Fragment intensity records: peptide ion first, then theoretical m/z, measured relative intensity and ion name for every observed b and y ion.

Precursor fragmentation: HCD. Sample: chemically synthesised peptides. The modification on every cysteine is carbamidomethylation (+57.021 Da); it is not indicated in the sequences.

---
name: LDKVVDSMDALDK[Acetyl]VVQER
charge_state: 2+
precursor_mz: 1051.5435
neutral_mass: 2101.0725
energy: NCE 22
peaks:
  - [175.119, 110, "y1"]
  - [304.162, 110, "y2"]
  - [357.213, 140, "b3"]
  - [432.220, 440, "y3"]
  - [456.282, 529, "b4"]
  - [531.289, 350, "y4"]
  - [555.350, 450, "b5"]
  - [630.357, 170, "y5"]
  - [670.377, 859, "b6"]
  - [757.409, 140, "b7"]
  - [800.462, 539, "y6"]
  - [888.450, 320, "b8"]
  - [915.489, 450, "y7"]
  - [937.488, 759, "y16^2"]
  - [1003.477, 500, "b9"]
  - [1028.573, 170, "y8"]
  - [1074.514, 120, "b10"]
  - [1099.611, 529, "y9"]
  - [1187.598, 280, "b11"]
  - [1214.638, 350, "y10"]
  - [1302.625, 320, "b12"]
  - [1345.678, 140, "y11"]
  - [1432.710, 999, "y12"]
  - [1547.737, 789, "y13"]
  - [1571.799, 270, "b14"]
  - [1646.805, 370, "y14"]
  - [1670.867, 130, "b15"]

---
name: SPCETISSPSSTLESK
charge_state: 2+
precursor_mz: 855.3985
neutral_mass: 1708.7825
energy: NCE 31
peaks:
  - [147.113, 40, "y1"]
  - [185.092, 120, "b2"]
  - [234.145, 150, "y2"]
  - [345.123, 130, "b3"]
  - [363.187, 60, "y3"]
  - [474.165, 240, "b4"]
  - [476.271, 80, "y4"]
  - [575.213, 240, "b5"]
  - [577.319, 50, "y5"]
  - [664.351, 60, "y6"]
  - [688.297, 140, "b6"]
  - [751.383, 40, "y7"]
  - [763.356, 40, "y14^2"]
  - [775.329, 70, "b7"]
  - [811.883, 170, "y15^2"]
  - [848.436, 589, "y8"]
  - [862.361, 40, "b8"]
  - [935.468, 410, "y9"]
  - [1022.500, 999, "y10"]
  - [1135.584, 380, "y11"]
  - [1236.632, 370, "y12"]
  - [1365.674, 150, "y13"]
  - [1525.705, 110, "y14"]

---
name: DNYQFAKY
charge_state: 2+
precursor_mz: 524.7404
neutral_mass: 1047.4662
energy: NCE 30
peaks:
  - [182.081, 450, "y1"]
  - [230.077, 999, "b2"]
  - [310.176, 819, "y2"]
  - [381.213, 370, "y3"]
  - [393.140, 360, "b3"]
  - [410.205, 70, "y6^2"]
  - [521.199, 100, "b4"]
  - [528.282, 769, "y4"]
  - [656.340, 340, "y5"]
  - [668.267, 80, "b5"]
  - [819.404, 490, "y6"]

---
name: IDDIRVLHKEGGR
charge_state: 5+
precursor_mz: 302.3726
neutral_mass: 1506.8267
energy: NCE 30
peaks:
  - [175.119, 210, "y1"]
  - [228.458, 50, "y6^3"]
  - [229.118, 30, "b2"]
  - [232.140, 70, "y2"]
  - [273.653, 140, "y5^2"]
  - [289.162, 609, "y3"]
  - [342.183, 529, "y6^2"]
  - [351.209, 220, "y9^3"]
  - [388.904, 250, "y10^3"]
  - [398.725, 80, "y7^2"]
  - [418.204, 999, "y4"]
  - [427.246, 80, "y11^3"]
  - [448.259, 40, "y8^2"]
  - [546.299, 609, "y5"]
  - [683.358, 50, "y6"]
  - [796.442, 10, "y7"]

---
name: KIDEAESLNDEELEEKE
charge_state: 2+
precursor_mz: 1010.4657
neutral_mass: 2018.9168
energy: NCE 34
peaks:
  - [148.060, 185, "y1"]
  - [242.186, 185, "b2"]
  - [276.155, 999, "y2"]
  - [357.213, 407, "b3"]
  - [405.198, 407, "y3"]
  - [486.256, 148, "b4"]
  - [534.241, 333, "y4"]
  - [557.293, 185, "b5"]
  - [558.264, 148, "b10^2"]
  - [647.325, 333, "y5"]
  - [686.336, 370, "b6"]
  - [773.368, 259, "b7"]
  - [776.367, 185, "y6"]
  - [886.452, 259, "b8"]
  - [905.410, 148, "y7"]
  - [1000.495, 111, "b9"]
  - [1020.437, 111, "y8"]
  - [1115.521, 259, "b10"]
  - [1134.480, 148, "y9"]
  - [1244.564, 111, "b11"]
  - [1247.564, 74, "y10"]
  - [1334.596, 148, "y11"]
  - [1373.607, 259, "b12"]

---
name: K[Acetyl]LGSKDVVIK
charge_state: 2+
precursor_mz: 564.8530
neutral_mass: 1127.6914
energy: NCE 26
peaks:
  - [147.113, 529, "y1"]
  - [260.197, 390, "y2"]
  - [284.197, 330, "b2"]
  - [341.218, 50, "b3"]
  - [423.258, 40, "y8^2"]
  - [435.258, 120, "b8^2"]
  - [458.334, 210, "y4"]
  - [479.800, 50, "y9^2"]
  - [573.361, 50, "y5"]
  - [671.372, 200, "b6"]
  - [770.441, 160, "b7"]
  - [845.509, 999, "y8"]
  - [869.509, 829, "b8"]
  - [958.593, 180, "y9"]
  - [982.593, 519, "b9"]

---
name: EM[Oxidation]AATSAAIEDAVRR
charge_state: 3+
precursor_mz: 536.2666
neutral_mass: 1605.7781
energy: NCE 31
peaks:
  - [175.119, 100, "y1"]
  - [251.166, 30, "y4^2"]
  - [277.085, 50, "b2"]
  - [308.680, 10, "y5^2"]
  - [465.262, 60, "y8^2"]
  - [500.780, 90, "y9^2"]
  - [501.326, 50, "y4"]
  - [544.296, 350, "y10^2"]
  - [594.820, 729, "y11^2"]
  - [616.353, 10, "y5"]
  - [630.339, 490, "y12^2"]
  - [665.857, 999, "y13^2"]
  - [739.375, 20, "y14^2"]
  - [745.395, 20, "y6"]

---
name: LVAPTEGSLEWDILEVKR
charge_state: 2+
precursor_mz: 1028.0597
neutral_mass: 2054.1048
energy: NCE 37
peaks:
  - [175.119, 639, "y1"]
  - [213.160, 789, "b2"]
  - [284.197, 140, "b3"]
  - [303.214, 260, "y2"]
  - [402.282, 340, "y3"]
  - [531.325, 280, "y4"]
  - [611.340, 50, "b6"]
  - [644.409, 250, "y5"]
  - [757.493, 869, "y6"]
  - [872.520, 589, "y7"]
  - [886.465, 80, "y15^2"]
  - [1058.599, 999, "y8"]
  - [1187.642, 709, "y9"]
  - [1300.726, 380, "y10"]
  - [1387.758, 300, "y11"]
  - [1444.779, 679, "y12"]
  - [1573.822, 70, "y13"]
  - [1674.870, 90, "y14"]
  - [1771.922, 80, "y15"]

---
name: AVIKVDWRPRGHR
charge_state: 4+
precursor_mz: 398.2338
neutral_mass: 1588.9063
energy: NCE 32
peaks:
  - [171.113, 90, "b2"]
  - [175.119, 210, "y1"]
  - [284.197, 10, "b3"]
  - [311.680, 60, "y5^2"]
  - [312.178, 30, "y2"]
  - [322.183, 999, "y7^3"]
  - [369.199, 20, "y3"]
  - [393.548, 80, "y9^3"]
  - [436.246, 430, "y10^3"]
  - [473.941, 719, "y11^3"]
  - [482.770, 350, "y7^2"]
  - [506.964, 60, "y12^3"]
  - [511.360, 20, "b5"]
  - [540.284, 70, "y8^2"]
  - [589.818, 150, "y9^2"]
  - [626.387, 70, "b6"]
  - [653.866, 90, "y10^2"]

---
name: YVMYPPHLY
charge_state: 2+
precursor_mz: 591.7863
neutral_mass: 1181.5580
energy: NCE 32
peaks:
  - [182.081, 30, "y1"]
  - [263.139, 370, "b2"]
  - [295.165, 20, "y2"]
  - [313.668, 30, "y5^2"]
  - [394.180, 60, "b3"]
  - [432.224, 120, "y3"]
  - [529.277, 110, "y4"]
  - [626.330, 999, "y5"]
  - [789.393, 110, "y6"]
  - [920.433, 90, "y7"]
  - [1019.502, 20, "y8"]

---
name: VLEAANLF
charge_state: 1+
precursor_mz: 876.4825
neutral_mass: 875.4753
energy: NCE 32
peaks:
  - [166.086, 190, "y1"]
  - [213.160, 999, "b2"]
  - [279.170, 210, "y2"]
  - [342.202, 899, "b3"]
  - [413.239, 539, "b4"]
  - [484.277, 420, "b5"]
  - [535.287, 150, "y5"]
  - [598.320, 500, "b6"]
  - [711.404, 549, "b7"]